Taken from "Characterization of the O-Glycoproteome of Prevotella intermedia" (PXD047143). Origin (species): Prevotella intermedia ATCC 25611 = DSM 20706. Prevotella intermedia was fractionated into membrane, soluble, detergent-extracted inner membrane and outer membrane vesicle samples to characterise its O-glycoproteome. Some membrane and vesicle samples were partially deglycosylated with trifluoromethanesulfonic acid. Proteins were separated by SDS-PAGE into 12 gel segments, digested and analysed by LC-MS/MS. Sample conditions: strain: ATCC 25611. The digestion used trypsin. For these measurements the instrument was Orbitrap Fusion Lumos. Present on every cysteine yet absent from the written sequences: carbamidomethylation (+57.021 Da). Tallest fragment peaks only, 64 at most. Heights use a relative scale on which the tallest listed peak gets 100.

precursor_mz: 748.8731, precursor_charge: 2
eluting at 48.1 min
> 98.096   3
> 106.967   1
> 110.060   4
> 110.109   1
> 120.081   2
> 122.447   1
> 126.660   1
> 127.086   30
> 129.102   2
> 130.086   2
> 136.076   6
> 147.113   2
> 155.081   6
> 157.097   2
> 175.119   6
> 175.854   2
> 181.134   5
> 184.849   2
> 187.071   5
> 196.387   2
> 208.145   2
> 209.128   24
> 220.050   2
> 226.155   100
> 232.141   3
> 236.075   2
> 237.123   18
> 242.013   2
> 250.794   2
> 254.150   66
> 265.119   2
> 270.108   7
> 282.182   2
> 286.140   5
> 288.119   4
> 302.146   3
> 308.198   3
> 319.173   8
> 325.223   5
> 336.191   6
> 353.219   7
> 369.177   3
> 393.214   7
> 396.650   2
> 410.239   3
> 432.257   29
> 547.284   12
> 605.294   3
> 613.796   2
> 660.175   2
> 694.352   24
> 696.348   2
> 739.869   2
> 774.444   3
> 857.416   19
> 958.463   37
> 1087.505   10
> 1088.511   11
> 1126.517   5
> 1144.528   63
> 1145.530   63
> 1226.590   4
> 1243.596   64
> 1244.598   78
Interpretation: (+26.02)-QVVGETYFDLSGR
P(correct): 80%
Alternatives: something else [20%]
Neutral mass: 1495.732 Da
Peaks accounted for: y1 175.12; y2 232.14; y3 319.17; y4 432.26; y5 547.28; y6 694.35; y7 857.42; y8 958.46; y9 1087.51; y10 1144.53; y11 1243.60; b1 155.08; b2 254.15; b3 353.22; b4 410.24; y3-NH3 302.15; y10-H2O 1126.52; b2-NH3 237.12; b3-NH3 336.19; b4-NH3 393.21; a1 127.09; a2 226.16; a3 325.22; precursor-H2O^2 739.87; internal VG-CO 129.10; internal VG 157.10; internal GE 187.07; internal TY 265.12; internal GET-H2O 270.11; internal VGE 286.14; internal GET 288.12; Imm-F 120.08; Imm-Y 136.08; y9 M+1 1088.51; y10 M+1 1145.53; y11 M+1 1244.60